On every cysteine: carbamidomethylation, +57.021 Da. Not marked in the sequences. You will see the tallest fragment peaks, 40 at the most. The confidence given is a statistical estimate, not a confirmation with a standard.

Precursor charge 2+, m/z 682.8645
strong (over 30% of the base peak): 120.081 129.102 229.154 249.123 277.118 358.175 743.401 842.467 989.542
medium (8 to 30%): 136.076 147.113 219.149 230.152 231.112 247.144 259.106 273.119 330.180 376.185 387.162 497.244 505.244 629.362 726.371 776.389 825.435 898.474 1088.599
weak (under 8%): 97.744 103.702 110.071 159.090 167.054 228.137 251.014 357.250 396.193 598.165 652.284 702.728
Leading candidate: EFVFVNNGTKPL (firm)
Mods: none; Formula: C64H97N15O18; Monoisotopic mass: 1363.7136 Da; Share of listed intensity explained: 77%; Bonds covered: 7 of 11
Assignments:
120.081: immonium F
219.149: internal FV-28
229.154: y2
247.144: internal FV
249.123: a2
259.106: b2-18
273.119: internal NGT
277.118: b2
357.250: y3
358.175: b3-18
376.185: b3
387.162: internal NNGT
505.244: b4-18
629.362: y6
726.371: y7-17
743.401: y7
825.435: y8-17
842.467: y8
989.542: y9
1088.599: y10

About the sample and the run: The material is from Flavobacterium johnsoniae. The digestion used trypsin. Spectra were acquired on Q Exactive Plus. Fragments with a clear isotope pattern were recalculated as singly charged ions.